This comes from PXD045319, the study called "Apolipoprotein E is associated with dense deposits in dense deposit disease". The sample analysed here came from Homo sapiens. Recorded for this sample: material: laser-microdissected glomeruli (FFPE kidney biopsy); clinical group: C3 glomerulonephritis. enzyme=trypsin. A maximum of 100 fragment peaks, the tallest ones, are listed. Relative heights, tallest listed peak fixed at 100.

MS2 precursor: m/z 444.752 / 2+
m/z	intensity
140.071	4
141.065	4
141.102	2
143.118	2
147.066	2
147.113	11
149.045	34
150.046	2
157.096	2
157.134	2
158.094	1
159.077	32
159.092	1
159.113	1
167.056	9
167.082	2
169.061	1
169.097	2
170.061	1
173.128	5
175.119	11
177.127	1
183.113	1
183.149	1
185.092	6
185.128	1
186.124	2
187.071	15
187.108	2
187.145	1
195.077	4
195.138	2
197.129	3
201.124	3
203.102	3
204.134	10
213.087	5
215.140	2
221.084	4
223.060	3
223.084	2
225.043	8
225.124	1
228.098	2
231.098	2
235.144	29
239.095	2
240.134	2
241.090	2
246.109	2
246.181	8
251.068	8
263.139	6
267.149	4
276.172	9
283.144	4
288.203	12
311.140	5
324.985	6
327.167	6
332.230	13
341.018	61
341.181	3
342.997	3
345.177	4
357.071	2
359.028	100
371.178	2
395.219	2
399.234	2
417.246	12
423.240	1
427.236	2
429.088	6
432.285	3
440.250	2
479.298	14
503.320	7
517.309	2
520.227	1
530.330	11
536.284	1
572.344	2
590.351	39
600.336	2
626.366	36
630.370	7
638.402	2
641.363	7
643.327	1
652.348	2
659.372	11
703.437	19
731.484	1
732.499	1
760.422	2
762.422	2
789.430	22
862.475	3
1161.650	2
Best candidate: VYFFKGK
Match confidence: confident
Matched intensity: 20%
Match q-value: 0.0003
Order not shown by the fragments: none
Ions assigned: 147.113 y(1), 186.124 y(2)-H2O, 187.108 y(2)-NH3, 204.134 y(2), 235.144 a(2), 263.139 b(2), 332.230 y(3), 395.219 y(6)^2, 479.298 y(4), 626.366 y(5), 789.430 y(6)